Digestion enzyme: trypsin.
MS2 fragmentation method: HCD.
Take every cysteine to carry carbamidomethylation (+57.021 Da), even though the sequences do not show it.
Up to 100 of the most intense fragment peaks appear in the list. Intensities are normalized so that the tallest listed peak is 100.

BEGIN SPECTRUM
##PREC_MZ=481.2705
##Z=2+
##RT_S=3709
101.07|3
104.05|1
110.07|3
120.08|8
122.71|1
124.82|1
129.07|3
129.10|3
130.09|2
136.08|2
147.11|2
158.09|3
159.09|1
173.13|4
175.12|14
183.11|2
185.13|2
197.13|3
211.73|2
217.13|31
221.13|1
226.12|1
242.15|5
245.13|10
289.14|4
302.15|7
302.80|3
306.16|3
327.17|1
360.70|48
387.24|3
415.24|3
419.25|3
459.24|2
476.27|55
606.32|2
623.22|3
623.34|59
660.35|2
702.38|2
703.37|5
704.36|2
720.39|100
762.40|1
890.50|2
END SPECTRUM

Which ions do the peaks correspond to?
  175.12 y1
  306.16 y2
  419.25 y3
  476.27 y4
  623.34 y5
  720.39 y6
  360.70 y6(2+)
  890.50 y8
  129.07 b2
  242.15 b3
  158.09 y1-NH3
  289.14 y2-NH3
  459.24 y4-NH3
  606.32 y5-NH3
  703.37 y6-NH3
  101.07 a2
  217.13 internal PF-CO
  245.13 internal PF
  302.15 internal PFG
  415.24 internal GLPF
  104.05 imm M
  120.08 imm F

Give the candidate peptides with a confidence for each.
AGLPFGLMR, 0.99

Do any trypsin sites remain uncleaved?
Missed cleavages: none.

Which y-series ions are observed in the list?
y1, y2, y3, y4, y5, y6 and y8.

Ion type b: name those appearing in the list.
b2 and b3.